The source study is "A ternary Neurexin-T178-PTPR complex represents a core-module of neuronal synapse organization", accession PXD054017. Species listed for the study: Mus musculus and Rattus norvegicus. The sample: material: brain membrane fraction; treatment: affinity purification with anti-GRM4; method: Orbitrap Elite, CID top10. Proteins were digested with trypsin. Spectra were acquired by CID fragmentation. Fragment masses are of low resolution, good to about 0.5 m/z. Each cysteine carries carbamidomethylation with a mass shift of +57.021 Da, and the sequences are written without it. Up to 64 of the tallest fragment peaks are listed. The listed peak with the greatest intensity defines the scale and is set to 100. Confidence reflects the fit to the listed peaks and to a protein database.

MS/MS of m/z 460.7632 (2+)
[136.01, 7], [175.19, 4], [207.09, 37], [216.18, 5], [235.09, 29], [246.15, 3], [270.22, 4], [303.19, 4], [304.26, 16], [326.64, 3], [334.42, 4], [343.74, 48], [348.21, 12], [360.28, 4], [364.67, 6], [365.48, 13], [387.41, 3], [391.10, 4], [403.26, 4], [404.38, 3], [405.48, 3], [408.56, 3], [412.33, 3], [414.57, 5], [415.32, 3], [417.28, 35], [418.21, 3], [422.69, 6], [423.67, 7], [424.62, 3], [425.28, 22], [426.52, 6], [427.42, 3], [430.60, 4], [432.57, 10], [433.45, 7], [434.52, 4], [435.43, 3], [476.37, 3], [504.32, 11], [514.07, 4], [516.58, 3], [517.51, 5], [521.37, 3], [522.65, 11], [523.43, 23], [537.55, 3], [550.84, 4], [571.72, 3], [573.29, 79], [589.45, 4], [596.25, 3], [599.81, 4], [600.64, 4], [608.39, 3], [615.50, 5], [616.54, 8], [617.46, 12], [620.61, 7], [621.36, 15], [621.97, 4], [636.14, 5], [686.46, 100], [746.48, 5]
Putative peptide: AYLK(fo)LER, fairly confident, 90%
Modifications: formylation on K4
Chemical formula: C42H69N11O12
Monoisotopic mass: 919.5127 Da
Error: -0.9 ppm
Explained intensity: 62%
Precursor neutral mass: 919.512 Da
Order taken from the database: none
Peaks accounted for:
[136.01, 7] "n/a", [175.19, 4] "y1", [207.09, 37] "a2", [216.18, 5] "n/a", [235.09, 29] "b2", [246.15, 3] "n/a", [270.22, 4] "n/a", [303.19, 4] "n/a", [304.26, 16] "y2", [326.64, 3] "n/a", [334.42, 4] "n/a", [343.74, 48] "y5 2+", [348.21, 12] "b3", [360.28, 4] "n/a", [364.67, 6] "n/a", [365.48, 13] "n/a", [387.41, 3] "n/a", [391.10, 4] "n/a", [403.26, 4] "n/a", [404.38, 3] "n/a", [405.48, 3] "n/a", [408.56, 3] "n/a", [412.33, 3] "n/a", [414.57, 5] "n/a", [415.32, 3] "n/a", [417.28, 35] "y3", [418.21, 3] "y3 M+1", [422.69, 6] "n/a", [423.67, 7] "n/a", [424.62, 3] "n/a", [425.28, 22] "y6 2+", [426.52, 6] "n/a", [427.42, 3] "n/a", [430.60, 4] "n/a", [432.57, 10] "n/a", [433.45, 7] "n/a", [434.52, 4] "n/a", [435.43, 3] "n/a", [476.37, 3] "a4", [504.32, 11] "b4", [514.07, 4] "n/a", [516.58, 3] "n/a", [517.51, 5] "n/a", [521.37, 3] "n/a", [522.65, 11] "n/a", [523.43, 23] "n/a", [537.55, 3] "n/a", [550.84, 4] "n/a", [571.72, 3] "n/a", [573.29, 79] "y4", [589.45, 4] "a5", [596.25, 3] "n/a", [599.81, 4] "n/a", [600.64, 4] "n/a", [608.39, 3] "n/a", [615.50, 5] "n/a", [616.54, 8] "n/a", [617.46, 12] "b5", [620.61, 7] "n/a", [621.36, 15] "n/a", [621.97, 4] "n/a", [636.14, 5] "n/a", [686.46, 100] "y5", [746.48, 5] "b6"